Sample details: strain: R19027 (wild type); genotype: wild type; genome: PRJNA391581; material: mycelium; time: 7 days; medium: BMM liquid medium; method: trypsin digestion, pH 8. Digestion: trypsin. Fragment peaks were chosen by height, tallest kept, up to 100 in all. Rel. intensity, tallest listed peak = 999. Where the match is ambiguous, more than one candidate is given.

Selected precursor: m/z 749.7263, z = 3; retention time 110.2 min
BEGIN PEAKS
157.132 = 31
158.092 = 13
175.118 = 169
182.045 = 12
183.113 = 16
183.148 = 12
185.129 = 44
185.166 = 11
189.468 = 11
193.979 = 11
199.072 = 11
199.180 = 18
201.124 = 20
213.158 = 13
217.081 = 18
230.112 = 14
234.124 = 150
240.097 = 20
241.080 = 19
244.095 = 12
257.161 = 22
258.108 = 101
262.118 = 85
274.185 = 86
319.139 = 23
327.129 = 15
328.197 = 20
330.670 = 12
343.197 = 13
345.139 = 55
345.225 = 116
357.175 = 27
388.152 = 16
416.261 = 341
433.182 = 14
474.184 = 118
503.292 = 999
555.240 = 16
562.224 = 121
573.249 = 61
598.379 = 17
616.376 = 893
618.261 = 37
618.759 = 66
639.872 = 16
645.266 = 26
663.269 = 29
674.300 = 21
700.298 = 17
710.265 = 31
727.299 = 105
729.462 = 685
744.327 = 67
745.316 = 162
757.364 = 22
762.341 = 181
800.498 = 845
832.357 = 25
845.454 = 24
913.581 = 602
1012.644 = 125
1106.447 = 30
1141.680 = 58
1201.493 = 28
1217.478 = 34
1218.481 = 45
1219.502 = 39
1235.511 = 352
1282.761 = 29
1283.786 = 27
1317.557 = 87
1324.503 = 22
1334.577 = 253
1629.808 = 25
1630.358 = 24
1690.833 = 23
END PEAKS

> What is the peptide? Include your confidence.
NFGNETVSEQEVLALLSAAVR - near certain, 99%

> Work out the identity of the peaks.
503.292 = y5; 616.376 = y6; 800.498 = y8; 729.462 = y7; 913.581 = y9; 1235.511 = b11; 416.261 = y4; 1334.577 = b12; 762.341 = b7; 175.118 = y1; 745.316 = b7-NH3; 234.124 = a2; 1012.644 = y10; 562.224 = b5; 474.184 = int(SEQE); 345.225 = y3; 258.108 = int(EQ); 1317.557 = b12-NH3; 274.185 = y2; 262.118 = b2; 744.327 = b7-H2O; 1141.680 = y11; 345.139 = int(NET); 1218.481 = b11-NH3; 185.129 = int(LA); 157.132 = int(LA-CO); 663.269 = b6; 357.175 = int(QEV); 645.266 = b6-H2O; 319.139 = b3; 257.161 = y2-NH3; 201.124 = int(TV); 328.197 = y3-NH3; 240.097 = int(EQ-H2O); 217.081 = int(SE); 183.113 = int(TV-H2O); 327.129 = int(NET-H2O); 433.182 = b4; 230.112 = int(SAA); 158.092 = y1-NH3; 343.197 = int(LSAA); 213.158 = int(VL); 199.072 = int(SE-H2O); 185.166 = int(VL-CO)

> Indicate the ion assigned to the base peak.
It is y5 at m/z 503.292: the last 5 residues (SAAVR), charge 1+.

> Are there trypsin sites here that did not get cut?
The peptide contains none.

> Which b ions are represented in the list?
b2, b3, b4, b5, b6, b7, b11 and b12.